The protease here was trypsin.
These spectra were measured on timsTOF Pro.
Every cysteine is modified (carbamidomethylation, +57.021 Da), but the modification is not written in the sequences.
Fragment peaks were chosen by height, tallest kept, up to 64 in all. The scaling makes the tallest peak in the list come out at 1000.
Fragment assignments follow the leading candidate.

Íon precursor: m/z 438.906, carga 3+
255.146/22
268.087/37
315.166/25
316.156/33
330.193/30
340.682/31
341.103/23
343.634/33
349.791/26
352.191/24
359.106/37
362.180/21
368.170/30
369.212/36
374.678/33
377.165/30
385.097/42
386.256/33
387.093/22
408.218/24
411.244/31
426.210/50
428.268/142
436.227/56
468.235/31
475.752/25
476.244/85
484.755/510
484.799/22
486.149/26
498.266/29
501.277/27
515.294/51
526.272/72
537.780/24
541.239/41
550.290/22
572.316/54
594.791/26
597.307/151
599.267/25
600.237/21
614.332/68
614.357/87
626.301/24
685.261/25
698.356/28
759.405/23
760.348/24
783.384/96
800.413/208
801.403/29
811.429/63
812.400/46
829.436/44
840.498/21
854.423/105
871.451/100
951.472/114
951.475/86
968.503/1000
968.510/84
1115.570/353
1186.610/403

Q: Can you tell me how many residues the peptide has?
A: 11 residues.

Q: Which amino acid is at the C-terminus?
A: It is arginine (R).

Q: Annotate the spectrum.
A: y_3 (428.268), y_5 (614.332), y_6 (800.413), y_7 (871.451), y_7++ (436.227), y_8 (968.503), y_8++ (484.755), y_9 (1115.570), y_10 (1186.610), b_5 (515.294), y_2-NH3 (255.146), y_3-NH3 (411.244), y_4-NH3 (526.272), y_5-NH3 (597.307), y_6-NH3 (783.384), y_7-NH3 (854.423), y_8-NH3 (951.475), y_8-H2O++ (475.752), y_8-NH3++ (476.244), b_5-NH3 (498.266), internal PAWA (426.210), internal PAWAD (541.239)

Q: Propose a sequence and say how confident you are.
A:
* KAFPAWADRPR (0.99)

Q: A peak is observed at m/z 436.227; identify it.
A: For m/z 436.227, the assignment is y_7++: the last 7 residues (AWADRPR), charge 2+.

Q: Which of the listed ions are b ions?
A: b5.